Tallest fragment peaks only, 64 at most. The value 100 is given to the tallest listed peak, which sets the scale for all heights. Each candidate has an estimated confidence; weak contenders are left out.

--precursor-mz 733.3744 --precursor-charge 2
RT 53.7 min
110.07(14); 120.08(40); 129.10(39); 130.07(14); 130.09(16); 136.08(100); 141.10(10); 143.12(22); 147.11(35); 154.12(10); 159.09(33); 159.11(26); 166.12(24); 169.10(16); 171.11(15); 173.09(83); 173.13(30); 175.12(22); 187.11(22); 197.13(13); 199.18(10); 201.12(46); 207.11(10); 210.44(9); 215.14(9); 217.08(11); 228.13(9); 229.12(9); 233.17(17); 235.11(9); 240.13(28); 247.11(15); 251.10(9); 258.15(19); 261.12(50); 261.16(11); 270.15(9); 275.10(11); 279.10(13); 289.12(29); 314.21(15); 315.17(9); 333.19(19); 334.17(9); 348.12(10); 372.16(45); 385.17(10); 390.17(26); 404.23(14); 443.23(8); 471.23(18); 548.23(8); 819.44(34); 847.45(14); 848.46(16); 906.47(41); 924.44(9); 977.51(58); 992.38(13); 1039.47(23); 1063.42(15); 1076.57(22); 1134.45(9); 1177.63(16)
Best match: [Delta:H(2)C(2)]-DFTVASPAEFVTR
Probability: 0.75
Other possibilities: something else [0.25]
Matched peaks: 175.12: y1, 819.44: y7, 906.47: y8, 977.51: y9, 1076.57: y10, 1177.63: y11, 289.12: b2, 390.17: b3, 372.16: b3-H2O, 471.23: b4-H2O, 261.12: a2, 240.13: VAS-H2O internal, 258.15: VAS internal, 385.17: SPAE internal, 120.08: immonium F

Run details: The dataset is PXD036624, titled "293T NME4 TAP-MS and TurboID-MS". The sample was taken from Homo sapiens. Sample conditions: strain: HEK293T; material: cells; treatment: bait: NME4. The digest was prepared with trypsin. Fragmentation was carried out by HCD, with Q Exactive HF as the instrument.